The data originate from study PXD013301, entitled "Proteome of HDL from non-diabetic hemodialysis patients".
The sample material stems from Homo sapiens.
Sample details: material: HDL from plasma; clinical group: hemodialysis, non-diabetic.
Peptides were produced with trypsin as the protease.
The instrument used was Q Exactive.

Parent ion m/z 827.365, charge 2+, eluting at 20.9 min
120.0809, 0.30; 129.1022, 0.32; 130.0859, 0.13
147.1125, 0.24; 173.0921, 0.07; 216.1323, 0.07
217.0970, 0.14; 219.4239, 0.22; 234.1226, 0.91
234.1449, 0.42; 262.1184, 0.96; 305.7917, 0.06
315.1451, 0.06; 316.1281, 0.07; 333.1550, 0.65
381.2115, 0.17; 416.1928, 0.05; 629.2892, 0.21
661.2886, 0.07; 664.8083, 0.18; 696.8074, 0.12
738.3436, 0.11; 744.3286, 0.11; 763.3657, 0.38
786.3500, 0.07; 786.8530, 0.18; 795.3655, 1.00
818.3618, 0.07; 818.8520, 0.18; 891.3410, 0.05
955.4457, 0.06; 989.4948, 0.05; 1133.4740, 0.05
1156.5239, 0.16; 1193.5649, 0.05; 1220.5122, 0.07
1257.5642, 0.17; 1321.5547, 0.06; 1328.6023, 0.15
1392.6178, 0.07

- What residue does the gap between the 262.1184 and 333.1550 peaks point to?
  Between the peaks lies a gap of 71.0366, matching alanine (A), for which the residue mass is 71.0371.

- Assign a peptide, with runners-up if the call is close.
  NFATSNKM(ox)DM(ox)TFSK
Conf.: high

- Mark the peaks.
  - 120.0809: immonium F
- 129.1022: y1-H2O
- 130.0859: y1-NH3
- 147.1125: y1
- 173.0921: internal AT
- 216.1323: y2-H2O
- 234.1226: a2
- 234.1449: y2
- 262.1184: b2
- 315.1451: b3-H2O
- 316.1281: b3-NH3
- 333.1550: b3
- 381.2115: y3
- 416.1928: b4-H2O
- 629.2892: y5
- 661.2886: y11^2
- 664.8083: y12-CH4SO^2
- 696.8074: y12^2
- 744.3286: y6
- 763.3657: b7
- 795.3655: prec-CH4SO^2
- 818.3618: prec-H2O^2
- 818.8520: prec-NH3^2
- 891.3410: y7
- 955.4457: y8-CH4SO
- 1133.4740: y9
- 1156.5239: y10-CH4SO
- 1220.5122: y10
- 1257.5642: y11-CH4SO
- 1321.5547: y11
- 1328.6023: y12-CH4SO
- 1392.6178: y12

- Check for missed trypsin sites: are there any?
  Missed after K7; count 1.